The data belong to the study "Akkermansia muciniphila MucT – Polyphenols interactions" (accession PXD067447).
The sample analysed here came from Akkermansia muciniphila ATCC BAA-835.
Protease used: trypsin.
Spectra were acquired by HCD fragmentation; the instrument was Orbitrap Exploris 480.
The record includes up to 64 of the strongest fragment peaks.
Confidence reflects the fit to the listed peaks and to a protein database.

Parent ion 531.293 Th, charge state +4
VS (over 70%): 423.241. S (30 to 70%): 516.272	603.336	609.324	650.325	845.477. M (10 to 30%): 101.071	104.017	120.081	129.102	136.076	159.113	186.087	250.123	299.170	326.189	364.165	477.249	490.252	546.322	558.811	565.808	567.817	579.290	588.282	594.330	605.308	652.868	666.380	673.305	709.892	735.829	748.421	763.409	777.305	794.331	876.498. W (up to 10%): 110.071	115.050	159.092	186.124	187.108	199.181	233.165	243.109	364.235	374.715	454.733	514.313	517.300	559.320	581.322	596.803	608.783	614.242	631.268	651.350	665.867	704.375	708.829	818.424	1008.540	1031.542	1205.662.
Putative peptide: LLHDLDRGLTAVNVQLNCK (almost certain, 99%)
Mods: none
Elemental formula: C91H156N28O28S
Calculated mass: 2121.1365 Da
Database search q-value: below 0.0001
Species: Akkermansia muciniphila
Residues whose order the peaks leave open: L1-H3, D4-T10, C18-K19
Fragment matches: 250.123 y2; 364.165 y3; 477.249 y4; 605.308 y5; 704.375 y6; 818.424 y7; 364.235 b3; 567.817 b10++; 1205.662 b11; 603.336 b11++; 652.868 b12++; 709.892 b13++; 129.102 y1-H2O; 588.282 y5-NH3; 558.811 b10-H2O++; 594.330 b11-H2O++; 199.181 a2; 101.071 immonium Q; 110.071 immonium H
Another precursor seems to contribute: AGAWMNYLSVGEPPHGGKPR (4+), giving 514.313 y5; 631.268 b6; 748.421 y7; 794.331 b7; 845.477 y8; 1031.542 y10